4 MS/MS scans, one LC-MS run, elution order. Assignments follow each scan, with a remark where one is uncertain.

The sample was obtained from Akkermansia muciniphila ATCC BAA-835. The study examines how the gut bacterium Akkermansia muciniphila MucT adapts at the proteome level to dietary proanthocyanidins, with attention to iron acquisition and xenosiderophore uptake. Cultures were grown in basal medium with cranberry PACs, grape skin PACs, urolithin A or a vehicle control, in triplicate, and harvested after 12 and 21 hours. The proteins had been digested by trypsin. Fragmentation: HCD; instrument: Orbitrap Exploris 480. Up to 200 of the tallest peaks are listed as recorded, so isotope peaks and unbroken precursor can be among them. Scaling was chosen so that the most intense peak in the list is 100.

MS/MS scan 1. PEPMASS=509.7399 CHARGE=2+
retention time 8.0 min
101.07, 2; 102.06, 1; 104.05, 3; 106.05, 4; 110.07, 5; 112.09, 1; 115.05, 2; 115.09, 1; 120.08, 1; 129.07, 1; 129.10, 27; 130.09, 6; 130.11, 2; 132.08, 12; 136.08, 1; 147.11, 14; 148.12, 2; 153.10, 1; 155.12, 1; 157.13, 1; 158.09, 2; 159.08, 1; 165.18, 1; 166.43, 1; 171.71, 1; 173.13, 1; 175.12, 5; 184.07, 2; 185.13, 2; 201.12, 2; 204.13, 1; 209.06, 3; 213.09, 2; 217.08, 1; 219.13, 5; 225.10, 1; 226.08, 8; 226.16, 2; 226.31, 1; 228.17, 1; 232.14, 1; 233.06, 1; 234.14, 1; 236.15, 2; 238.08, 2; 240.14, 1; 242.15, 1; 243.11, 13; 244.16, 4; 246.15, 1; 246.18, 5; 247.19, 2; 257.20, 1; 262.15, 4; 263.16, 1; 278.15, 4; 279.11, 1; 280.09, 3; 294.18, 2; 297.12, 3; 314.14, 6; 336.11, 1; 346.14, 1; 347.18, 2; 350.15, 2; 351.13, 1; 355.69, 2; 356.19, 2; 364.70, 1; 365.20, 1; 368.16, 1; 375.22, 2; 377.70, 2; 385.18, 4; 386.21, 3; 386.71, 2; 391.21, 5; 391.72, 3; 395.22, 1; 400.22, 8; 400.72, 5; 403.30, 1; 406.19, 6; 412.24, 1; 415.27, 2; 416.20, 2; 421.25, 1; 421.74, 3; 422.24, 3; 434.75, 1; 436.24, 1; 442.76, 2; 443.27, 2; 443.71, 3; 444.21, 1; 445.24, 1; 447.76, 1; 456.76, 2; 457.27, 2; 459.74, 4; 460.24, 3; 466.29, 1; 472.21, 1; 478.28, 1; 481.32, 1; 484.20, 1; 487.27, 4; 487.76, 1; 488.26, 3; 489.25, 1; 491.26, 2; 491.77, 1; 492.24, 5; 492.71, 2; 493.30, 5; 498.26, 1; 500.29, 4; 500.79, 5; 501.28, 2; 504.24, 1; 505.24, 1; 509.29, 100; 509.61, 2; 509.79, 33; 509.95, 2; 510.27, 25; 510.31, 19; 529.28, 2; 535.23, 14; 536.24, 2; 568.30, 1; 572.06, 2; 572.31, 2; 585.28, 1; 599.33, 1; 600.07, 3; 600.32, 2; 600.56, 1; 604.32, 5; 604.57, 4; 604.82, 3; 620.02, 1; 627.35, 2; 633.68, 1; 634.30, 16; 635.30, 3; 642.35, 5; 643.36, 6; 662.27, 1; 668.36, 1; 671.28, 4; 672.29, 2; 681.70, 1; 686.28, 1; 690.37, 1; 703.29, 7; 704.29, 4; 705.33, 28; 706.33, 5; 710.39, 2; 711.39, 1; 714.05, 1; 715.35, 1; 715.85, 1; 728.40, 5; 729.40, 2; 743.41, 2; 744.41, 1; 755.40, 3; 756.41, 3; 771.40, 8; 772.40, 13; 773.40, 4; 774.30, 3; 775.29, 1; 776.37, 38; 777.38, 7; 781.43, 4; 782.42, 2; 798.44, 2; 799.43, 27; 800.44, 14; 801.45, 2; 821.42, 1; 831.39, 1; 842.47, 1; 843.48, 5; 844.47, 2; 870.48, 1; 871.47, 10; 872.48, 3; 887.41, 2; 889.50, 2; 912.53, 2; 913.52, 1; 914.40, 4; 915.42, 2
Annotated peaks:
ion	m/z
y7	776.37
y6	705.33
y5	634.30
y4	535.23
b2	243.11
b2-NH3	226.08
y7 isotope	777.38
b3	314.14
y3	406.19
y1	175.12
y6 isotope	706.33
b4	385.18
b3-NH3	297.12
y8-H2O++	443.71
y5 isotope	635.30
y8-NH3	887.41
y1-NH3	158.09
immonium Q	101.07
immonium E	102.06
b4-NH3	368.16
y2	232.14
y8-NH3++	444.21
b2-H2O	225.10
internal AAV	242.15
immonium R-NH3	112.09
Assignment: NQAAVEC(+71.04)GR [more likely than not]

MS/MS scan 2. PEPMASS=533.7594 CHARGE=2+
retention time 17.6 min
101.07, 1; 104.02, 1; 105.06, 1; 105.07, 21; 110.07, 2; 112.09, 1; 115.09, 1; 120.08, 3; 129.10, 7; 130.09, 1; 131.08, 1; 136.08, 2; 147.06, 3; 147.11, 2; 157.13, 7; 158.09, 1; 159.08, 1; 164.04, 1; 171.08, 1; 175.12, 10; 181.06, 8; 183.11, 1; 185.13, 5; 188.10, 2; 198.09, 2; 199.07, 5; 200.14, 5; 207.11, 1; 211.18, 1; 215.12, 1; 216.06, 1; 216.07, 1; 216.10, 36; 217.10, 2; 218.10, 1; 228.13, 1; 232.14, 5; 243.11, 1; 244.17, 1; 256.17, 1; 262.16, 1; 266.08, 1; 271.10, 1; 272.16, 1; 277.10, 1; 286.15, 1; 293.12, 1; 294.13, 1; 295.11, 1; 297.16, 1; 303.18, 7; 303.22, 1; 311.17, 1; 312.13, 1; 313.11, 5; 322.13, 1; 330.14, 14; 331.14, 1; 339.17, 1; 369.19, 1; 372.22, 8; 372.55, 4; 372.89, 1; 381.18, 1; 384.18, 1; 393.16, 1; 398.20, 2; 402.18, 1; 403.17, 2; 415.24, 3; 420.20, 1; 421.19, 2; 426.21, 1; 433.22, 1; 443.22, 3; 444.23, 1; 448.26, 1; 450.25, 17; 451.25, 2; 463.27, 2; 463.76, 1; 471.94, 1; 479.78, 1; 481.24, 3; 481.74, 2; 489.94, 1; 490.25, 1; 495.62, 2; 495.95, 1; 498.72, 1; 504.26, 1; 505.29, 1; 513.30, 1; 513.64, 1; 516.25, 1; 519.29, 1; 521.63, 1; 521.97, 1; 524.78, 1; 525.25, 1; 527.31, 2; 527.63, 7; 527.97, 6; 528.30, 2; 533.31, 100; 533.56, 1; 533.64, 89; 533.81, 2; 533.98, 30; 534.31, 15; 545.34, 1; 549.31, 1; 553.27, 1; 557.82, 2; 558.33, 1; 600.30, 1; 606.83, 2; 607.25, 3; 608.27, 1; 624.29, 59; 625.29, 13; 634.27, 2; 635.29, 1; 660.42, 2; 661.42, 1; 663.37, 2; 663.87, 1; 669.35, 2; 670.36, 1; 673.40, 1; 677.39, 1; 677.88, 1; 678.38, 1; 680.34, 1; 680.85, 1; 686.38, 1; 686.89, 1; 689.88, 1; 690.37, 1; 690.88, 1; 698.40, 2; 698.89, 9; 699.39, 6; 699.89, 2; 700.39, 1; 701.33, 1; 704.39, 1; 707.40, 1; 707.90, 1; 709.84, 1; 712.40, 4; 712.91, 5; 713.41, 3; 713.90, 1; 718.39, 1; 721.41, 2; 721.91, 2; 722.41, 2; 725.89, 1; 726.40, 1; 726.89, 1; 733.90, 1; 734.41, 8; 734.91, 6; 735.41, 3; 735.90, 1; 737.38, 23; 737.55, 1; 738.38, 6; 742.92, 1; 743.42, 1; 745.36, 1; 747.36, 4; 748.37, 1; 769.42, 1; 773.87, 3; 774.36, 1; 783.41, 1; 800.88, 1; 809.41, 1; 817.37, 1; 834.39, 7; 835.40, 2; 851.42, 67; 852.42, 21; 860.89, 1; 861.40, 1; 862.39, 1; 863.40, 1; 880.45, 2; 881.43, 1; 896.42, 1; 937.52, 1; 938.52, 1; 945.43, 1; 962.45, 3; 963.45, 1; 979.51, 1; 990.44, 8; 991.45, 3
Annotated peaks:
ion	m/z
y7	851.42
y5	624.29
b2	216.10
y6	737.38
y7 isotope	852.42
y4	450.25
b3	330.14
y5 isotope	625.29
y1	175.12
y7-NH3	834.39
y3	303.18
y6 isotope	738.38
internal NI-CO	200.14
b3-NH3	313.11
y2	232.14
b2-NH3	199.07
y8-NH3	962.45
immonium F	120.08
b4	443.22
y4 isotope	451.25
a2	188.10
y7-NH3 isotope	835.40
b2 isotope	217.10
b2-H2O	198.09
internal NI	228.13
immonium R-NH3	112.09
internal NIC(+71.04)	402.18
internal C(+71.04)FA	393.16
y8-NH3 isotope	963.45
b4 isotope	444.23
b3 isotope	331.14
y4-NH3	433.22
y2-NH3	215.12
precursor-NH3++	525.25
internal QN	243.11
y6++	369.19
immonium Q	101.07
y1-NH3	158.09
y3-NH3	286.15
b3-H2O	312.13
b7-H2O	817.37
Assignment: SQNIC(+71.04)FAGR [highly likely]

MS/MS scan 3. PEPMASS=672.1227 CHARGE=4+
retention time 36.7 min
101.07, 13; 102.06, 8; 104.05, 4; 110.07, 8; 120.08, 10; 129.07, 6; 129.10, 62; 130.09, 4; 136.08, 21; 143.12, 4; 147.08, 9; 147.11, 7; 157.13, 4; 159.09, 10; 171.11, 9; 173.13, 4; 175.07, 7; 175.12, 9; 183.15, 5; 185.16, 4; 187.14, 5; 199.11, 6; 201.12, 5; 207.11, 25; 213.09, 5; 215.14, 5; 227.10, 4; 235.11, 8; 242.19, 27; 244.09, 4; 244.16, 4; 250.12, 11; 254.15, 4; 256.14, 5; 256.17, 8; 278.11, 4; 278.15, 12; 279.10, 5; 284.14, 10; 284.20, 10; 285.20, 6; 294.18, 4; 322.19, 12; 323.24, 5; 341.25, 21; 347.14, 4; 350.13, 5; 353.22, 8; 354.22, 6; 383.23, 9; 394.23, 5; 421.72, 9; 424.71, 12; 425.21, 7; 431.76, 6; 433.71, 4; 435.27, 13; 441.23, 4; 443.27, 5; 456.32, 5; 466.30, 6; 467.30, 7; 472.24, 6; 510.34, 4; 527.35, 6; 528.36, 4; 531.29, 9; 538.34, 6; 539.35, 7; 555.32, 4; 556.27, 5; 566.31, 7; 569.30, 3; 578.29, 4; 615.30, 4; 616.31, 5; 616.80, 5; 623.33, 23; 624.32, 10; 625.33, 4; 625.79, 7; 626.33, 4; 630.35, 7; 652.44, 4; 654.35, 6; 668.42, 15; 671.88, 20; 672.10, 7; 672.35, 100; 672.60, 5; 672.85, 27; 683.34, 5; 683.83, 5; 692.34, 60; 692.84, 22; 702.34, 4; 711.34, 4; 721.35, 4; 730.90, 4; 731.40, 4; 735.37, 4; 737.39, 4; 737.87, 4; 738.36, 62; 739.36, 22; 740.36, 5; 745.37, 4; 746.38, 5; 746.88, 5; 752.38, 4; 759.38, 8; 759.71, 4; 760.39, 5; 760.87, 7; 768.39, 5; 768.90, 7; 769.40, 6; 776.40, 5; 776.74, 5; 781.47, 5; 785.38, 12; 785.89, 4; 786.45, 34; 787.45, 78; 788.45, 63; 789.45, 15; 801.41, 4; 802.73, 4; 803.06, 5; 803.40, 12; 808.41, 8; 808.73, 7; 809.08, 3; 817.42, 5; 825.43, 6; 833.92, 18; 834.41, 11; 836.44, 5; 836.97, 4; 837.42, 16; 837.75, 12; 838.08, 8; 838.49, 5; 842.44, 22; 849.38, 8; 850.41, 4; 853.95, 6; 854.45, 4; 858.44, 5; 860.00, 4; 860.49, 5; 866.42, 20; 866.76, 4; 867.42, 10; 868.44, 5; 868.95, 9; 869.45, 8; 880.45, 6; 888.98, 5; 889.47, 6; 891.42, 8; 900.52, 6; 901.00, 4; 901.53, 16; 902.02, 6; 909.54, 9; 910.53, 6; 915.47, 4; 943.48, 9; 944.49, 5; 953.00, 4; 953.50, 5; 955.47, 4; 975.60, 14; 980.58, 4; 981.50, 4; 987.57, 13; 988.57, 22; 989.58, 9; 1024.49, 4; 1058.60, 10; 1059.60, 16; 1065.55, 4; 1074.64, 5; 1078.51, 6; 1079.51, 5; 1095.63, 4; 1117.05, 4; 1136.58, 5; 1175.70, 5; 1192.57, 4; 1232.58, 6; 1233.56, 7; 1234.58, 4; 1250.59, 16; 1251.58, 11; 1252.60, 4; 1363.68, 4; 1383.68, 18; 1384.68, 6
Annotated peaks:
ion	m/z
y6	738.36
b2	242.19
y5	623.33
y6 isotope	739.36
b3	341.25
y7	866.42
b18-H2O++	901.53
y11	1250.59
y3	435.27
immonium Q	101.07
y2	322.19
immonium F	120.08
y7 isotope	867.42
y1	175.12
b9	909.54
y7-NH3	849.38
immonium E	102.06
y11-NH3	1233.56
b5	539.35
y11++	625.79
y4	566.31
y11-H2O	1232.58
b18++	910.53
y16++ isotope	889.47
b18-NH3++	902.02
y16-NH3++	880.45
y6 2nd isotope	740.36
y13++	746.38
y18++ isotope	953.50
y16++	888.98
y11-H2O++	616.80
y13++ isotope	746.88
internal TIKL	456.32
b3-H2O	323.24
b17++	860.00
y13-NH3++	737.87
y17-H2O++	915.47
y7++	433.71
immonium M	104.05
y11-NH3 isotope	1234.58
b6	652.44
y18++	953.00
y9	1024.49
b10	980.58
y20-NH3++	1065.55
y12	1363.68
y15+++	569.30
Assignment: LKVPTLEGAATIKLPEGTQN(+0.98)GMIFR [almost certain]

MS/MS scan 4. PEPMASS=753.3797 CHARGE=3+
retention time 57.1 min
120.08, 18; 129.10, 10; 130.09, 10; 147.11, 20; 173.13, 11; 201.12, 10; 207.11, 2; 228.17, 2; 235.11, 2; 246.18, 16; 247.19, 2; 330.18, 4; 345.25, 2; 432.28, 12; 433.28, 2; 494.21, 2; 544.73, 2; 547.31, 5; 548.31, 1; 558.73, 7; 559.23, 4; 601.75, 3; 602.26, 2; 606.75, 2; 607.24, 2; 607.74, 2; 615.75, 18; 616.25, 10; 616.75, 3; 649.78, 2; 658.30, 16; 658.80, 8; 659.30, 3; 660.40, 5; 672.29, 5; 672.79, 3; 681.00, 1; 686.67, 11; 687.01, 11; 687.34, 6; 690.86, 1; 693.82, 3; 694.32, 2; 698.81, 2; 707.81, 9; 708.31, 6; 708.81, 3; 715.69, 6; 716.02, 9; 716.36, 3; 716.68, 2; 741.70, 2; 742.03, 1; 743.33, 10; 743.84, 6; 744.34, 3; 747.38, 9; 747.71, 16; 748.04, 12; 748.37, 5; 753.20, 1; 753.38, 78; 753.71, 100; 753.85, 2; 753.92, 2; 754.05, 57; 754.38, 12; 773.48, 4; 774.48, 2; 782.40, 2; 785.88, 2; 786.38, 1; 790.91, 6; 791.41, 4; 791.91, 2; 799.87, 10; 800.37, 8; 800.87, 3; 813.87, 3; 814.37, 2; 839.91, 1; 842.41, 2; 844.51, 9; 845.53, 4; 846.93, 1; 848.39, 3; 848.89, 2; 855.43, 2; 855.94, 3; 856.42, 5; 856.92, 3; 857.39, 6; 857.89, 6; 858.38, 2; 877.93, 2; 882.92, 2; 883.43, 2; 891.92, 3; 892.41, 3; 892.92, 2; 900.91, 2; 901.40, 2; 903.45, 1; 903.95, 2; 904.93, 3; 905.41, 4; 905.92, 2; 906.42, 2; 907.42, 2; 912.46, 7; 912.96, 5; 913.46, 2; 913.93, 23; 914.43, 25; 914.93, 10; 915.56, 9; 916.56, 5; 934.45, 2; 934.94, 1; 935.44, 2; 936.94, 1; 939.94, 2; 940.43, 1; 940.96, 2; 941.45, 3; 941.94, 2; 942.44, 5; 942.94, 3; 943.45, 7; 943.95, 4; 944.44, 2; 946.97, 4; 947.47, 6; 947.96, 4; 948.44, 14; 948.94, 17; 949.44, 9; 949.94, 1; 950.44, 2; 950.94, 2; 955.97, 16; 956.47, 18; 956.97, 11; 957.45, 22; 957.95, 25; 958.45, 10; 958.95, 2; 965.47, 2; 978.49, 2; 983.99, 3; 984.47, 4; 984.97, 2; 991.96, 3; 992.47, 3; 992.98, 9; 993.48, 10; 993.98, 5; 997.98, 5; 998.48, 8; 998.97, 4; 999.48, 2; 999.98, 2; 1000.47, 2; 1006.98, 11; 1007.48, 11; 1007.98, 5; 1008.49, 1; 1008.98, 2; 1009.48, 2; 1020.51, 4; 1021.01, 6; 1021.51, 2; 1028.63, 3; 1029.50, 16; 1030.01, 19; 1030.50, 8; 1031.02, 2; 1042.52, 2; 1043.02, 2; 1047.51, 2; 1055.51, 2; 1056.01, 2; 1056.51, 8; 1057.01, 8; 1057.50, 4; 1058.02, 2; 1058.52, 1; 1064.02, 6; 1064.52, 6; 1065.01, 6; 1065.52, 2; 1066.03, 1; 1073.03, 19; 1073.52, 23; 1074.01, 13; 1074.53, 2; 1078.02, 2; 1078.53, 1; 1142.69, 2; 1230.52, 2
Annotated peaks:
ion	m/z
precursor+++ isotope	753.71
precursor+++	753.38
precursor+++ 2nd isotope	754.05
y1	147.11
y19++ isotope	1030.01
y20++	1073.03
y18++ isotope	956.47
immonium F	120.08
y18++	955.97
precursor-NH3+++	747.71
y19++	1029.50
y2	246.18
precursor+++ 3rd isotope	754.38
y4	432.28
precursor-NH3+++ isotope	748.04
y19+++ isotope	687.01
y18++ 2nd isotope	956.97
y3++	173.13
y19+++	686.67
b2	201.12
y1-NH3	130.09
y1-H2O	129.10
y8	844.51
y20+++ isotope	716.02
precursor-H2O+++	747.38
y17++	912.46
y20+++	715.69
y19+++ 2nd isotope	687.34
y20-H2O++ isotope	1064.52
y15++	790.91
y18-NH3++	947.47
y20-H2O++	1064.02
y19-NH3++	1021.01
y20-H2O++ 2nd isotope	1065.01
precursor-NH3+++ 2nd isotope	748.37
y17++ isotope	912.96
y5	547.31
y6	660.40
y7	773.48
b3-H2O	330.18
y15++ isotope	791.41
y18-H2O++	946.97
y16++ isotope	855.94
y10	1028.63
y17++ 2nd isotope	913.46
y20-H2O++ 3rd isotope	1065.52
y17-NH3++	903.95
y19-NH3++ isotope	1021.51
internal SF	235.11
internal SF-CO	207.11
y11	1142.69
y4 isotope	433.28
y2 isotope	247.19
y2-H2O	228.17
y15++ 2nd isotope	791.91
y7 isotope	774.48
y3	345.25
y15-NH3++	782.40
y16++	855.43
y17-H2O++	903.45
y13++	690.86
y5 isotope	548.31
y16-NH3++	846.93
Assignment: LSFSNESIAENIAALIDSVVK, carrying a calcium ion in place of two protons (+37.947 Da) at an undetermined site [highly likely]